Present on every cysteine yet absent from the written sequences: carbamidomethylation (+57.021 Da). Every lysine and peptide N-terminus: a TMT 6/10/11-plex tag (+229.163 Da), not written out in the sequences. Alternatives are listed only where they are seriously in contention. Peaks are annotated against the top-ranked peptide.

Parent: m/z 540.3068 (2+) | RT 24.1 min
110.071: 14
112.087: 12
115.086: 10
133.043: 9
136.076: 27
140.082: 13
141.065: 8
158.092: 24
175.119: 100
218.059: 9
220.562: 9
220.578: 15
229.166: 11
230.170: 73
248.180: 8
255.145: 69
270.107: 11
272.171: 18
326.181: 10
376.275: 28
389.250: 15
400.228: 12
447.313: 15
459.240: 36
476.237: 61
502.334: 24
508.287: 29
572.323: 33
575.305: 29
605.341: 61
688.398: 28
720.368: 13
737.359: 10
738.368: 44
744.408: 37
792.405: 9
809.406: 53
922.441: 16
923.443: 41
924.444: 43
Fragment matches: 175.119 -> y1+ +R, 508.287 -> y4+ +LYG, 737.359 -> y6+ +ND, 572.323 -> b3+ +LND, 158.092 -> y1-NH3+, 112.087 -> imm. R-NH3, 136.076 -> imm. Y, 230.170 -> intact tag
Peptide: LNDLYGR, 0.60
Observed mass: 1078.599 Da

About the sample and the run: The sample originates from Oceanidesulfovibrio marinus. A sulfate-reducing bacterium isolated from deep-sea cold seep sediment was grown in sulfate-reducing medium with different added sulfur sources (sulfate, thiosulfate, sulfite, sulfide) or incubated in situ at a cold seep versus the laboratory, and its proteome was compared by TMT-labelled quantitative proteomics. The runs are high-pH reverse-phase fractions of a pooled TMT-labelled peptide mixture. Sample conditions: run type: fraction series; strain: CS1; material: cells. The digestion used trypsin. Mass spectrometer Q Exactive Plus, fragmentation HCD.